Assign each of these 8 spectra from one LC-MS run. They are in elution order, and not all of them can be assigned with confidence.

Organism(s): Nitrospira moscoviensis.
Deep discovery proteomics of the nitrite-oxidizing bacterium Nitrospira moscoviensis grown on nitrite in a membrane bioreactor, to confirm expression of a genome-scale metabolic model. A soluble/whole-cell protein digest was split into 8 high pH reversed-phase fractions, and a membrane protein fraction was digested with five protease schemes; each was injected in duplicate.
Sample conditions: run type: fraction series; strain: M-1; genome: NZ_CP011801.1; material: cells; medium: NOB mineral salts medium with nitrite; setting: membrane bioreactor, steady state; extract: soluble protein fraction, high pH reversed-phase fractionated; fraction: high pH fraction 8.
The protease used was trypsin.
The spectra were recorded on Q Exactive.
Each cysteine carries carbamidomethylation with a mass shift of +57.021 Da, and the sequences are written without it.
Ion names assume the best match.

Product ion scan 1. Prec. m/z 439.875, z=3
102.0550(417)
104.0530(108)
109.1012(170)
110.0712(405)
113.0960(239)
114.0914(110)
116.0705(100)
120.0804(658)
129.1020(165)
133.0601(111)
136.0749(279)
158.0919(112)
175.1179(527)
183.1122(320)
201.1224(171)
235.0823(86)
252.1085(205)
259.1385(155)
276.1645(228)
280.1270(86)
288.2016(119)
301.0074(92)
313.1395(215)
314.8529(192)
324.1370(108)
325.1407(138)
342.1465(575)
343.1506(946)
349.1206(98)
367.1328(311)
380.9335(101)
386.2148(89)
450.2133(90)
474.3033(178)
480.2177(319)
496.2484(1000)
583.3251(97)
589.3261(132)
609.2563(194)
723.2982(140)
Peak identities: 175.1179 [y_1], 276.1645 [y_2], 496.2484 [y_4], 252.1085 [b_2], 367.1328 [b_3], 480.2177 [b_4], 609.2563 [b_5], 723.2982 [b_6], 158.0919 [y_1-NH3], 259.1385 [y_2-NH3], 235.0823 [b_2-NH3], 349.1206 [b_3-H2O], 102.0550 [E immonium], 110.0712 [H immonium], 136.0749 [Y immonium]
Ranked matches:
* HNDLENVGYTR - 99%
Theoretical neutral mass: 1316.6109 Da | Bond coverage: 8 of 10 | Taxon: Nitrospira moscoviensis

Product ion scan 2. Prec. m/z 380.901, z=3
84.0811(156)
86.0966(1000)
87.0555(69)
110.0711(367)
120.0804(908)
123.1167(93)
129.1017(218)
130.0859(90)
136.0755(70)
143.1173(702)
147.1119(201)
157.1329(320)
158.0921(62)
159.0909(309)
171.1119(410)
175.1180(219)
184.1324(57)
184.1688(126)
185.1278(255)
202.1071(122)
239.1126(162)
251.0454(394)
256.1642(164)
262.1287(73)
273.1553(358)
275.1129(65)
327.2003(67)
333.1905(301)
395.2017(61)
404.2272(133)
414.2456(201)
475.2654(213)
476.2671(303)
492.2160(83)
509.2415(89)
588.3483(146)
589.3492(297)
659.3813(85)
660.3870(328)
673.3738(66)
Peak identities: 175.1180 [y_1], 414.2456 [y_4], 673.3738 [y_6], 185.1278 [b_2], 158.0921 [y_1-NH3], 157.1329 [a_2], 84.0811 [K-NH3 immonium], 86.0966 [L/I immonium]
Ranked matches:
* ALLAVMKPAAR - 90%
Theoretical neutral mass: 1139.6849 Da | Bond coverage: 4 of 10 | Taxon: Nitrospira moscoviensis

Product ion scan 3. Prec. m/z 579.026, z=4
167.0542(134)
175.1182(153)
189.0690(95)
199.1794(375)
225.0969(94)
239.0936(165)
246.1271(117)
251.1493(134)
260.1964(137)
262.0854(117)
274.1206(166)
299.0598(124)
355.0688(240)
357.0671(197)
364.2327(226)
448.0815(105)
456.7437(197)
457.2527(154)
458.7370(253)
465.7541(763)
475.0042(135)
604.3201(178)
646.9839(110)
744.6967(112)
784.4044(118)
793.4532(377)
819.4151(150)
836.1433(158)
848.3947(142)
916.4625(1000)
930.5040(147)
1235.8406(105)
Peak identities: 175.1182 [y_1], 604.3201 [y_5], 819.4151 [y_8], 916.4625 [y_9], 458.7370 [y_9++], 646.9839 [y_18+++], 274.1206 [b_2], 246.1271 [a_2]
Ranked matches:
* LCTPCDHIGSQKPGSAMQVAR - 90%
Theoretical neutral mass: 2312.0824 Da | Bond coverage: 6 of 20 | Taxon: Nitrospira moscoviensis

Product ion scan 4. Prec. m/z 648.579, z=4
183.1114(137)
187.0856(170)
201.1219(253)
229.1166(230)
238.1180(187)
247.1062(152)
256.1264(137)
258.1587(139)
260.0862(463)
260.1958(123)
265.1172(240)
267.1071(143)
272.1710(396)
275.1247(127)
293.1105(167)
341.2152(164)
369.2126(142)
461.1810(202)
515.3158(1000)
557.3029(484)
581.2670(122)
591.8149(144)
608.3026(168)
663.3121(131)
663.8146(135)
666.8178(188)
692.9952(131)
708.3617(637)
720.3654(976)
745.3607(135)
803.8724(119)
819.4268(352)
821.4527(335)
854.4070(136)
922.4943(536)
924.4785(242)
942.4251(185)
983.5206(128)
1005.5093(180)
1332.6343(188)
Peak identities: 260.1958 [y_2], 515.3158 [y_5], 258.1587 [y_5++], 229.1166 [b_2], 608.3026 [b_5], 745.3607 [b_6], 663.3121 [b_11++], 692.9952 [b_17+++], 854.4070 [b_14-H2O++], 201.1219 [a_2], 238.1180 [internal PGT-H2O], 256.1264 [internal PGT], 369.2126 [internal PGTI], 581.2670 [internal PDRPD], 663.8146 [b_11++ M+1]
Ranked matches:
* LDLEHHPDRPDWLTHVDPGTIK - 90%
Theoretical neutral mass: 2590.2928 Da | Bond coverage: 6 of 21 | Taxon: Nitrospira moscoviensis
Likely also present: EYWVYGVEPR, charge 2, m/z 649.31; its peaks: 272.1710 [y_2], 293.1105 [b_2], 557.3029 [y_5], 720.3654 [y_6], 819.4268 [y_7], 1005.5093 [y_8]

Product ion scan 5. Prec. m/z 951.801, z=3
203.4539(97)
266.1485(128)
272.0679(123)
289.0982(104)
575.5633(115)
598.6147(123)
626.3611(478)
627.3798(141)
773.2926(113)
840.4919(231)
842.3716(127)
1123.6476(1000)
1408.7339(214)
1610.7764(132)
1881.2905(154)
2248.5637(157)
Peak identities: 626.3611 [y_5], 840.4919 [y_7], 1123.6476 [y_10], 289.0982 [b_2], 272.0679 [b_2-NH3], 773.2926 [b_6-NH3]
Ranked matches:
* QCLEQMQEGPIMADVPSVTLPPKER - 60%
* something else - 40%

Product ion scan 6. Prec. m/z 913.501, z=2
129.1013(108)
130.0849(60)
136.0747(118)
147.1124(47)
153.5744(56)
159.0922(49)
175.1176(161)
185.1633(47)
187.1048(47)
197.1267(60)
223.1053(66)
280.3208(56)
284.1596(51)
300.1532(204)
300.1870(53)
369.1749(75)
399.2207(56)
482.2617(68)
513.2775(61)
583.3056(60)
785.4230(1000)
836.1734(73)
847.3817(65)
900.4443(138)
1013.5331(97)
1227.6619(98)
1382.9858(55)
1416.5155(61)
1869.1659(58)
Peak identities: 175.1176 [y_1], 785.4230 [y_7], 900.4443 [y_8], 1013.5331 [y_9], 1227.6619 [y_11], 300.1532 [b_3], 399.2207 [b_4], 513.2775 [y_4-NH3], 187.1048 [internal VS], 300.1870 [internal IVS]
Ranked matches:
* ADIVSLTLLDPGTNQLR - 90%
Theoretical neutral mass: 1824.9945 Da | Bond coverage: 7 of 16 | Taxon: Nitrospira moscoviensis

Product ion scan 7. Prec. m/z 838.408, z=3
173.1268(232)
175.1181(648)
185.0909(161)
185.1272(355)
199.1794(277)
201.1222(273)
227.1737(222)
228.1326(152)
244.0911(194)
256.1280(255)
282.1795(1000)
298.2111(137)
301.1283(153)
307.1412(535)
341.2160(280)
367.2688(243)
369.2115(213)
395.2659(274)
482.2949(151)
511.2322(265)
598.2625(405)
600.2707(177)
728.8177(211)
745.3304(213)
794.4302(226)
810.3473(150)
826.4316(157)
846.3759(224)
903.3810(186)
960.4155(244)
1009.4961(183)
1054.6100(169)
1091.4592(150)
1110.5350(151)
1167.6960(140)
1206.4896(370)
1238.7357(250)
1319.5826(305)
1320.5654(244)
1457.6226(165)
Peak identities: 307.1412 [y_2], 511.2322 [y_4], 598.2625 [y_5], 745.3304 [y_6], 846.3759 [y_7], 1091.4592 [y_9], 1206.4896 [y_10], 728.8177 [y_12++], 810.3473 [y_13++], 903.3810 [y_15++], 201.1222 [b_2], 369.2115 [b_4], 482.2949 [b_5], 173.1268 [a_2], 341.2160 [a_4], 256.1280 [internal SPA], 282.1795 [internal PAL], 298.2111 [internal ALI], 395.2659 [internal PALI]
Ranked matches:
* ISPALIIADYHLDNMTFSGFCK - 99%
Theoretical neutral mass: 2512.2131 Da | Bond coverage: 13 of 21 | Taxon: Nitrospira moscoviensis

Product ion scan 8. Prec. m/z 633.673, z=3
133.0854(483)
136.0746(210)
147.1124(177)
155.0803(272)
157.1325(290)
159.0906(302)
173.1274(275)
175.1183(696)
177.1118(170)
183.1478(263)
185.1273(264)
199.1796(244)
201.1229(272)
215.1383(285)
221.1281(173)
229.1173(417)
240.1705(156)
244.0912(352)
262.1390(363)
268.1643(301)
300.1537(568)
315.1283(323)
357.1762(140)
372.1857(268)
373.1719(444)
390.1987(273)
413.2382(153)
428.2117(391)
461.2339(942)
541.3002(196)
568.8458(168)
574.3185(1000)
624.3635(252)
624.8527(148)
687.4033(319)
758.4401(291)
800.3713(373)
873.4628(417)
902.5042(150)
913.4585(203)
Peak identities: 147.1124 [y_1], 262.1390 [y_2], 390.1987 [y_3], 461.2339 [y_4], 574.3185 [y_5], 687.4033 [y_6], 758.4401 [y_7], 873.4628 [y_8], 185.1273 [b_2], 300.1537 [b_3], 428.2117 [b_4], 541.3002 [b_5], 800.3713 [b_8], 913.4585 [b_9], 372.1857 [y_3-H2O], 373.1719 [y_3-NH3], 157.1325 [a_2], 173.1274 [internal IS-CO], 201.1229 [internal IS], 229.1173 [internal LD], 244.0912 [internal DQ], 315.1283 [internal ADQ], 357.1762 [internal DQI], 413.2382 [internal ILDA]
Ranked matches:
* IADQISDGILDAIIAQDK - 99%
Theoretical neutral mass: 1897.9997 Da | Bond coverage: 14 of 17 | Taxon: Nitrospira moscoviensis